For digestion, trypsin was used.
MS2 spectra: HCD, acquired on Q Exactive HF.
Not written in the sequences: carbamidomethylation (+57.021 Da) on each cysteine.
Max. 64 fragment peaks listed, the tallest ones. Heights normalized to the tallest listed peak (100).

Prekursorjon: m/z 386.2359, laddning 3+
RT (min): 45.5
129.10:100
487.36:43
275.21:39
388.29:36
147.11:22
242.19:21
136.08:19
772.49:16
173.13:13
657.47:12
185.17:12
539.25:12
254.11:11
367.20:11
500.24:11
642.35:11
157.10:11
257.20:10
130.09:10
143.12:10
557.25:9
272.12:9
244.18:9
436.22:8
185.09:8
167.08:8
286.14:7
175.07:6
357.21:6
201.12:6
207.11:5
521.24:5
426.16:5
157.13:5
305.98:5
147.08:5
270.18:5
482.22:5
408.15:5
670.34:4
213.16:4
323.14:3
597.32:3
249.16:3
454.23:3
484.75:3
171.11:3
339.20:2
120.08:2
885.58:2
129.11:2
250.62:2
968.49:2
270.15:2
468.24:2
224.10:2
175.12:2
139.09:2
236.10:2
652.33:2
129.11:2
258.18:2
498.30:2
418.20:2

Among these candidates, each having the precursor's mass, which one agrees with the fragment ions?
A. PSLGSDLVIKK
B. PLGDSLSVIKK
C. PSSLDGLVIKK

(C)

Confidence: high, 99%
Identified fragments: y1-H2O at 129.10; y4 at 487.36; y2 at 275.21; y3 at 388.29; y1 at 147.11; internal IK at 242.19; y7 at 772.49; internal SL-CO at 173.13; y6 at 657.47; internal LV-CO at 185.17; b6-H2O at 539.25; b3-H2O at 254.11; b4-H2O at 367.20; b5 at 500.24; a7 at 642.35; a2 at 157.10; y2-H2O at 257.20; y1-NH3 at 130.09; internal GL-CO at 143.12; b6 at 557.25; b3 at 272.12; y4++ at 244.18; b2 at 185.09; b2-H2O at 167.08; internal LDG at 286.14; internal SS at 175.07; internal SL at 201.12; internal SS-CO at 147.08; internal GLV at 270.18; b5-H2O at 482.22; b7 at 670.34; internal LV at 213.16; internal GL at 171.11; y8 at 885.58; b7-H2O at 652.33; y2-NH3 at 258.18